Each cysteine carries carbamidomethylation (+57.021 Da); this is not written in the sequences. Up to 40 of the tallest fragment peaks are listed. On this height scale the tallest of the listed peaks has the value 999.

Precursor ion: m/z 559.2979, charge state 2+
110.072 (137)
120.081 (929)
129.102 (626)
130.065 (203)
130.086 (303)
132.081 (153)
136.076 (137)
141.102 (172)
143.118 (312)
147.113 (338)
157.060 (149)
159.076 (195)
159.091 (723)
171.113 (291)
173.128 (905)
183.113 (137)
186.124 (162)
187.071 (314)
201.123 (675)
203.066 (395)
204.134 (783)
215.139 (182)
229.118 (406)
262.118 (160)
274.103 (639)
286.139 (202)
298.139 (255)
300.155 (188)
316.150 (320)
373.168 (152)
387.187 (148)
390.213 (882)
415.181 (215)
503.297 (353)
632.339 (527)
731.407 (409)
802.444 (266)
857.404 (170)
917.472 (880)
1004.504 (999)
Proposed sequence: ISDAVELWGK, confident
Modified residues: none; Precursor mass error: -0.2 ppm; Share of listed intensity explained: 84%; Source protein: Bm13962 (bma-prp-9, A0A0H5S6U1); Residues: 450-459; Neutral mass: 1116.581 Da; Order taken from the database: none
Annotation: 129.102 y1-H2O, 130.086 y1-NH3, 143.118 internal AV-CO, 147.113 y1, 159.076 internal DA-CO, 159.091 W immonium, 171.113 internal AV, 173.128 a2, 183.113 b2-H2O, 186.124 y2-H2O, 187.071 internal DA, 201.123 b2, 203.066 internal SD, 204.134 y2, 229.118 internal VE, 274.103 internal SDA, 286.139 internal DAV, 298.139 b3-H2O, 300.155 internal AVE, 316.150 b3, 373.168 internal SDAV, 387.187 b4, 390.213 y3, 415.181 internal DAVE, 503.297 y4, 632.339 y5, 731.407 y6, 802.444 y7, 917.472 y8, 1004.504 y9

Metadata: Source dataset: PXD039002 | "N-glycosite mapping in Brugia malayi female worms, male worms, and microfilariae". This one is from Brugia malayi. The sample: material: microfilariae; time: microfilariae; treatment: PNGase F deglycosylation in 18O water; extract: total tryptic peptides (no enrichment). Digested with trypsin. The measurements used Q Exactive as the mass spectrometer and HCD for fragmentation.